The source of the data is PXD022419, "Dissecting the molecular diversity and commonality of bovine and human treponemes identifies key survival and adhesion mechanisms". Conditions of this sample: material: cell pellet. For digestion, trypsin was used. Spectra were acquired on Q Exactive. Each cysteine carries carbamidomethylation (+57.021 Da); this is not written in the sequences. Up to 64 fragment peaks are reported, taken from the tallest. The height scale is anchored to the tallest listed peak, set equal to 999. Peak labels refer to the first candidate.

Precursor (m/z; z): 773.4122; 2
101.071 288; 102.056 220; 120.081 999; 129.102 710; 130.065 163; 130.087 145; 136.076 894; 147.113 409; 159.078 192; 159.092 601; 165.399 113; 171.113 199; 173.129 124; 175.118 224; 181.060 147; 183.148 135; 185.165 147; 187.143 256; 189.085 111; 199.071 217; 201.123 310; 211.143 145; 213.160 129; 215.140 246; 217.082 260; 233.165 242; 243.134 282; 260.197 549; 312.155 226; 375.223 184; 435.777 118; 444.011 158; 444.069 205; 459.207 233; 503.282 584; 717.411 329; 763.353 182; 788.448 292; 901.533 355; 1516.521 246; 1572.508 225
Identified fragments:
| m/z | ion |
|---|---|
| 147.113 | y1+ |
| 260.197 | y2+ |
| 375.223 | y3+ |
| 503.282 | y5+ |
| 717.411 | y7+ |
| 788.448 | y8+ |
| 901.533 | y9+ |
| 217.082 | b2+ |
| 459.207 | b4+ |
| 129.102 | y1-H2O+ |
| 130.087 | y1-NH3+ |
| 199.071 | b2-H2O+ |
| 312.155 | b3-H2O+ |
| 102.056 | a1+ |
| 189.085 | a2+ |
| 159.092 | imm(W) |
Candidates, best first:
1. ESLEWLATIGADLK (secure)
Mods: none; Chemical formula: C70H112N16O23; Mass error: +0.8 ppm; Stretches of unproven order: E1-S2, L3-E4, T8-I9, G10-A11